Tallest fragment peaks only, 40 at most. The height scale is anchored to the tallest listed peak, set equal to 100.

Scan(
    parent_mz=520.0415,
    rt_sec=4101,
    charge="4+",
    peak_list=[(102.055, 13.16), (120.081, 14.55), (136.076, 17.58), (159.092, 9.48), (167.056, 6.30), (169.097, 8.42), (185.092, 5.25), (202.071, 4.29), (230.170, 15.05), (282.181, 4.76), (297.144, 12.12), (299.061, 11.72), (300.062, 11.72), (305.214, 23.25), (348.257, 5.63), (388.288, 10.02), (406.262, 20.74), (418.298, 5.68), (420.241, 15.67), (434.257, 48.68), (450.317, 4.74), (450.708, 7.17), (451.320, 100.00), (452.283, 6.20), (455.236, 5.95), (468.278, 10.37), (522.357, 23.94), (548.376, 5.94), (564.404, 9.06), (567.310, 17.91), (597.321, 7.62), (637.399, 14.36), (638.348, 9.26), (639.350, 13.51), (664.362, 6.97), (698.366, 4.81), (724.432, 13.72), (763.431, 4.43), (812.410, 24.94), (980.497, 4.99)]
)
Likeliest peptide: [+304.2071]-YETNPALYGELAK[+304.2071]
Conf.: near certain, 99%
Could also be: nothing close
Calculated mass: 2076.1389 Da
Error: -0.9 ppm
Matched intensity: 42%
Neutral mass: 2076.137 Da
Stretches of unproven order: P5-A6, L7-L11
Annotated peaks: 102.06: imm. E, 136.08: imm. Y, 282.18: PAL internal, 305.21: intact tag, 451.32: y1, 468.28: b1, 522.36: y2, 597.32: b2, 698.37: b3, 812.41: b4, 980.50: b6

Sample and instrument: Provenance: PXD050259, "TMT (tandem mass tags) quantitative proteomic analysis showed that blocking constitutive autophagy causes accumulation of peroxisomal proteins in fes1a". Derived from Arabidopsis thaliana. The sample was digested using trypsin. Data were collected with HCD fragmentation on Q Exactive HF.